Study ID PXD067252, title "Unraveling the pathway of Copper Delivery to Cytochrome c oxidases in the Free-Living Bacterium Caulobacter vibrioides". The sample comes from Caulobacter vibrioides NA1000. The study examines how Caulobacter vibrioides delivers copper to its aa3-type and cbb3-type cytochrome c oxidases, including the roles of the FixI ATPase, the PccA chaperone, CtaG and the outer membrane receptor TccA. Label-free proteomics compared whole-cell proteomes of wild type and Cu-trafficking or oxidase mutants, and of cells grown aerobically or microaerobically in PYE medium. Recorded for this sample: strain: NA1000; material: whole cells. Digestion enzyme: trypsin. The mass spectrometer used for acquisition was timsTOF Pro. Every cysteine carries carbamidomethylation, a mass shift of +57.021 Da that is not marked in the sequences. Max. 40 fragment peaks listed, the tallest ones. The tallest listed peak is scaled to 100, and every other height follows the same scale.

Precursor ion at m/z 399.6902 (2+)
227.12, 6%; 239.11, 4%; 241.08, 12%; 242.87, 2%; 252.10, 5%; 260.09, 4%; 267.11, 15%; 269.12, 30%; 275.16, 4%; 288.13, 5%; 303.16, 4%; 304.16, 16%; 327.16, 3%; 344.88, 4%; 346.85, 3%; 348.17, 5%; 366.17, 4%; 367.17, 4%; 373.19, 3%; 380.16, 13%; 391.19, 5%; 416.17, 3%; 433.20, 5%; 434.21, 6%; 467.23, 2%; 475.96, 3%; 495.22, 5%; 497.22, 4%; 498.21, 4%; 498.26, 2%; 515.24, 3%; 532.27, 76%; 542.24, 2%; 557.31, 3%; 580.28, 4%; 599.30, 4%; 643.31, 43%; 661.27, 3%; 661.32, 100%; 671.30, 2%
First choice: unknown